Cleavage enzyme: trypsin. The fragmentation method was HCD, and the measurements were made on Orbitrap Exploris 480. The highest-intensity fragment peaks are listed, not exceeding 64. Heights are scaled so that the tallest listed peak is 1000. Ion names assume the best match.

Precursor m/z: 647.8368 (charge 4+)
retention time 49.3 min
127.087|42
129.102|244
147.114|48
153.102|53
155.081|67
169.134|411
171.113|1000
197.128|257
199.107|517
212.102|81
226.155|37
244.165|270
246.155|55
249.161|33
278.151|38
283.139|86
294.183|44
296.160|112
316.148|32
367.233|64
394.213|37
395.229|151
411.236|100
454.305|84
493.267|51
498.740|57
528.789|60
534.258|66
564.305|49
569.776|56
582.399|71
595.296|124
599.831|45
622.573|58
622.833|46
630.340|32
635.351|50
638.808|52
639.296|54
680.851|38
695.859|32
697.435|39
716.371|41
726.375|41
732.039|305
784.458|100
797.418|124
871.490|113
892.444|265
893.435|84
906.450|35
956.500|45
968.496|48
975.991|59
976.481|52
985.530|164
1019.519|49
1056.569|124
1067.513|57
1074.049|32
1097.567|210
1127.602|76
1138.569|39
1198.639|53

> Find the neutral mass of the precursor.
Neutral mass: 2587.318 Da; formula: (m/z − 1.00728) × 4.

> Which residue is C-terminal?
K, lysine.

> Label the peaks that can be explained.
129.102	y1-H2O
147.114	y1
169.134	internal PV-CO
171.113	a2
197.128	internal PV
199.107	b2
212.102	internal PN
226.155	y2-H2O
244.165	y2
278.151	b3-H2O
283.139	internal PNA
294.183	internal PPV
296.160	b3
367.233	a4
395.229	b4
411.236	internal PNAK
454.305	y4
493.267	y9²⁺
528.789	y10²⁺
564.305	y11²⁺
582.399	y5
595.296	y18³⁺
599.831	y12²⁺
622.573	y25⁴⁺
635.351	y13²⁺
695.859	b14²⁺
697.435	y6
732.039	y22³⁺
784.458	y7
797.418	y24³⁺
871.490	y8
892.444	y18²⁺
956.500	y19²⁺
968.496	y9-NH3
985.530	y9
1056.569	y10
1097.567	y22²⁺
1127.602	y11
1138.569	y23-NH3²⁺
1198.639	y12

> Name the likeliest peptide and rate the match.
TPPVPNAKPSNSEAAAANSSDKPLPK (very strong, 99%)